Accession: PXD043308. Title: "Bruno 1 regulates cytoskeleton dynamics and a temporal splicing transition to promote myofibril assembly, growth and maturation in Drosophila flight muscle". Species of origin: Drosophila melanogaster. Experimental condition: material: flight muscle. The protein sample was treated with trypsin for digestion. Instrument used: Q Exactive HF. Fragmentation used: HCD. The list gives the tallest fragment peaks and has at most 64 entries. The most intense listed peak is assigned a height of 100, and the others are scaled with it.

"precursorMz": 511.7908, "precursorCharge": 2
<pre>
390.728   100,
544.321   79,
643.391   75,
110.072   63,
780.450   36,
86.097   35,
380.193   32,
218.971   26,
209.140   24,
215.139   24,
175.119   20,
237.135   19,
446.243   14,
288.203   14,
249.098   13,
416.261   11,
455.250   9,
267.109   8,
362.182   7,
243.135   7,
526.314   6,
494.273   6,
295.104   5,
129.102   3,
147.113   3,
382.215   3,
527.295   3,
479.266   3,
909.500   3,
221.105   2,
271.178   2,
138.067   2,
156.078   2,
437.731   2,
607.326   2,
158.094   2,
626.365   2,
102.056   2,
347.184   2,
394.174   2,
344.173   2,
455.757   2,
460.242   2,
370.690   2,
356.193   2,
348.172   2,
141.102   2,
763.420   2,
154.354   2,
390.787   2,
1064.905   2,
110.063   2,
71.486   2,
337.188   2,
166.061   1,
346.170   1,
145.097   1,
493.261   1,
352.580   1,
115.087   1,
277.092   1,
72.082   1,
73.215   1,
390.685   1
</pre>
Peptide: LEHVQQLR (high, 99%)
Modifications: none
Molecular formula: C44H75N15O13
Bonds covered: 7 of 7
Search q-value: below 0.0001
Protein match: Fat-body protein 1 (Fbp1, Q04691)
Location: 106-113
Neutral mass: 1021.567 Da
Peak labels:
<pre>
390.728   100 y6(2+),
544.321   79 y4,
643.391   75 y5,
110.072   63 H immonium,
780.450   36 y6,
86.097   35 L/I immonium,
380.193   32 b3,
218.971   26 n/a,
209.140   24 int. HV-CO,
215.139   24 a2,
175.119   20 y1,
237.135   19 int. HV,
446.243   14 y7-H2O(2+),
288.203   14 y2,
249.098   13 int. EH-H2O,
416.261   11 y3,
455.250   9 y7(2+),
267.109   8 int. EH,
362.182   7 b3-H2O,
243.135   7 b2,
526.314   6 y4-H2O,
494.273   6 n/a,
295.104   5 n/a,
129.102   3 n/a,
147.113   3 n/a,
382.215   3 y6-NH3(2+),
527.295   3 y4-NH3,
479.266   3 b4,
909.500   3 y7,
221.105   2 n/a,
271.178   2 y2-NH3,
138.067   2 n/a,
156.078   2 n/a,
437.731   2 n/a,
607.326   2 b5,
158.094   2 y1-NH3,
626.365   2 y5-NH3,
102.056   2 E immonium,
347.184   2 n/a,
394.174   2 n/a,
344.173   2 n/a,
455.757   2 n/a,
460.242   2 n/a,
370.690   2 n/a,
356.193   2 int. VQQ,
348.172   2 n/a,
141.102   2 n/a,
763.420   2 y6-NH3,
154.354   2 n/a,
390.787   2 n/a,
1064.905   2 n/a,
110.063   2 n/a,
71.486   2 n/a,
337.188   2 n/a,
166.061   1 n/a,
346.170   1 n/a,
145.097   1 n/a,
493.261   1 n/a,
352.580   1 n/a,
115.087   1 n/a,
277.092   1 n/a,
72.082   1 V immonium,
73.215   1 n/a,
390.685   1 n/a
</pre>